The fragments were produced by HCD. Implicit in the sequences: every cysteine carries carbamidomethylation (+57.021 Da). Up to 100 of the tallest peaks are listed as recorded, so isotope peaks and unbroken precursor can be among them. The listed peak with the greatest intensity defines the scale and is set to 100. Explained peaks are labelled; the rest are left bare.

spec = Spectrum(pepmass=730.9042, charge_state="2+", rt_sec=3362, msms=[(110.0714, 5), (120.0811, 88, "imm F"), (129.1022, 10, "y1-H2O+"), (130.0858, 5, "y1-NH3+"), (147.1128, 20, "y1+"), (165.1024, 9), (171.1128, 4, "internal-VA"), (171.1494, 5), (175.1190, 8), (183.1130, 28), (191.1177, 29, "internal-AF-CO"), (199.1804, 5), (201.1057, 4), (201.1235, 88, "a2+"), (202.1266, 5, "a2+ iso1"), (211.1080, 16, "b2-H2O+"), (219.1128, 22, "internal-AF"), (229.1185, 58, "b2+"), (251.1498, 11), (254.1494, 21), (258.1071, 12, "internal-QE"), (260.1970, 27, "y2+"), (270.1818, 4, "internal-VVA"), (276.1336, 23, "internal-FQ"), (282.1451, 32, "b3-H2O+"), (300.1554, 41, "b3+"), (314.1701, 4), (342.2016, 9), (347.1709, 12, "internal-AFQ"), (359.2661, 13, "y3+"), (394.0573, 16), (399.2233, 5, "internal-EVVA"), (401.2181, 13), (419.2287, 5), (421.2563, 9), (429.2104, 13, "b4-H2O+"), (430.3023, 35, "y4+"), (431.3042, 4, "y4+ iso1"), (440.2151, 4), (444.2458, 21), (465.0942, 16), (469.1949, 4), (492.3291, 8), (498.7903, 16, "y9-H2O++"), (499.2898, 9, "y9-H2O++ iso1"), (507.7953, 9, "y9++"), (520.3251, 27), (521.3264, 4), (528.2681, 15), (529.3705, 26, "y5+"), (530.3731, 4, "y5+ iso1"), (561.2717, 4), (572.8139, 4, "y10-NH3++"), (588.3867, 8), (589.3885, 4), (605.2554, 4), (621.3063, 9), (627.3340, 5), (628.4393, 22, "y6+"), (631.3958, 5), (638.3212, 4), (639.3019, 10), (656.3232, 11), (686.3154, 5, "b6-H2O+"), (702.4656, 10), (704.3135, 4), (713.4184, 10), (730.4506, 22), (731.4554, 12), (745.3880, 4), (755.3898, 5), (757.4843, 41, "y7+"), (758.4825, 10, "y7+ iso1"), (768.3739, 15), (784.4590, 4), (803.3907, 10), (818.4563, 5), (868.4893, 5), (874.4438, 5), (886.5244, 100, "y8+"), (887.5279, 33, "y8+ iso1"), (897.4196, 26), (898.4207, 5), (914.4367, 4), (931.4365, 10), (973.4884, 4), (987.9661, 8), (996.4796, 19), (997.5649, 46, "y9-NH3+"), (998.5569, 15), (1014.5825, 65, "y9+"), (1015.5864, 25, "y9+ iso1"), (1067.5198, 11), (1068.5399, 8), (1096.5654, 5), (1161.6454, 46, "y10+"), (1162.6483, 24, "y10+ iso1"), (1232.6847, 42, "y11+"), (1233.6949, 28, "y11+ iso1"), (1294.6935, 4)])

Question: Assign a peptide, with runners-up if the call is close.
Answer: EVAFQEEVVAVLK - firm, 99%

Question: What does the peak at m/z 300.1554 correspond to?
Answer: The annotation at m/z 300.1554 is b3+, which stands for the first 3 residues (EVA), charge 1+.

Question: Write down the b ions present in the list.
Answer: b2 and b3.

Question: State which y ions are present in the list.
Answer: y1, y2, y3, y4, y5, y6, y7, y8, y9, y10 and y11.